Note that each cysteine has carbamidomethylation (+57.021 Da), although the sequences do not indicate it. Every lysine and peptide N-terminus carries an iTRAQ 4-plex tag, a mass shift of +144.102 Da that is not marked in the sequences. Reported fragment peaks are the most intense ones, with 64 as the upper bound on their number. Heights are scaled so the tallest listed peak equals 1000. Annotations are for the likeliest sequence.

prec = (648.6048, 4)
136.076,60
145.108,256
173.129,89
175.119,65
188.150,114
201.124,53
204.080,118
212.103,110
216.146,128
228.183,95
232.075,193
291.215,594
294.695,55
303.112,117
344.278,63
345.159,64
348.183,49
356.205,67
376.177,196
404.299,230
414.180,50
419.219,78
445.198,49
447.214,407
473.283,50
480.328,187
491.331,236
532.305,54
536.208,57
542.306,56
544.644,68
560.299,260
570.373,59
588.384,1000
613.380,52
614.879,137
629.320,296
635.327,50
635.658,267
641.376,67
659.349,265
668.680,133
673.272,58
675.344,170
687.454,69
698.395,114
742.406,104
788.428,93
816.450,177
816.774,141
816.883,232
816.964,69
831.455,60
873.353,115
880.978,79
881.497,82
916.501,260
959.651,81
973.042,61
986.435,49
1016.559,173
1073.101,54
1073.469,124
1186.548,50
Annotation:
  291.215 y1
  404.299 y2
  491.331 y3
  588.384 y4
  294.695 y4^2+
  687.454 y5
  959.651 y6
  480.328 y6^2+
  614.879 y9^2+
  544.644 y12^3+
  880.978 y13^2+
  916.501 y14^2+
  973.042 y15^2+
  1016.559 y16^2+
  1073.101 y17^2+
  216.146 b1
  376.177 b2
  447.214 b3
  560.299 b4
  831.455 b7
  816.883 b14^2+
  635.658 b15^3+
  668.680 b16^3+
  570.373 y4-H2O
  629.320 b5-H2O
  742.406 b6-H2O
  188.150 a1
  348.183 a2
  419.219 a3
  532.305 a4
  173.129 int. LS-CO
  201.124 int. LS
  204.080 int. CA-CO
  232.075 int. CA
  345.159 int. CAL
  542.306 int. PGDK
  641.376 int. PGDKV
  145.108 tag ion
Sequences that fit: {"ACALSIAESCRPGDKVPSIK": "secure"}
PTMs: only the fixed ones; Elemental formula: C102[13C]9H191N30[15N]3O33S2; Error: -1.4 ppm; Bonds covered: 15 of 19; From protein: Succinate dehydrogenase [ubiquinone] flavoprotein subunit, mitochondrial (Sdha, Q8K2B3); Position in protein: 466-485; Organism: Mus musculus; Measured neutral mass: 2590.390 Da; Order not shown by the fragments: S9-R11, P12-D14

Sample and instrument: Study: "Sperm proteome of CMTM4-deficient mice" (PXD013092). Sample from Mus musculus. Conditions of this sample: material: sperm; itraq mix: Cmtm4 knockout and wild type. Proteins were subjected to digestion with trypsin. Measurements were performed with Q Exactive as the instrument.